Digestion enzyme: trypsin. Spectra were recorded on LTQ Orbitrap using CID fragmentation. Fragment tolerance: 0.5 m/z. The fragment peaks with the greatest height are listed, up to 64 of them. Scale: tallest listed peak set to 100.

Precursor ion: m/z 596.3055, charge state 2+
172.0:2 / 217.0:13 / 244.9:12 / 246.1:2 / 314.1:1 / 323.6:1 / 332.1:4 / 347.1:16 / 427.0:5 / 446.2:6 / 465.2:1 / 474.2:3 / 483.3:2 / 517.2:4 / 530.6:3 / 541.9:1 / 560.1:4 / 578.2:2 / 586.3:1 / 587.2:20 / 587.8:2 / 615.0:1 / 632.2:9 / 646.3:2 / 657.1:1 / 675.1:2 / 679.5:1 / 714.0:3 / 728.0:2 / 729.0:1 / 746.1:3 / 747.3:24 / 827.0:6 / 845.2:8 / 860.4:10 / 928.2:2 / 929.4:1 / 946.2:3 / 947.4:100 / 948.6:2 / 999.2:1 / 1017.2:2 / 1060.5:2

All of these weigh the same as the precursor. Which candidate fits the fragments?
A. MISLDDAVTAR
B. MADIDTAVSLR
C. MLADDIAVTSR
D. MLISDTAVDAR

MISLDDAVTAR, choice A. The counts of b and y ions that match are 18 for A, 6 for B, 8 for C and 11 for D.

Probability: 0.99
Labelled peaks: a2 at 217.0, b2 at 244.9, b3 at 332.1, y3 at 347.1, b4-H2O at 427.0, y4 at 446.2, y9++ at 474.2, y5 at 517.2, y10++ at 530.6, b5 at 560.1, p-H2O++ at 587.2, y6 at 632.2, b6 at 675.1, b7 at 746.1, y7 at 747.3, b8 at 845.2, y8 at 860.4, b9-H2O at 928.2, b9 at 946.2, y9 at 947.4, y9 13C at 948.6, y10 at 1060.5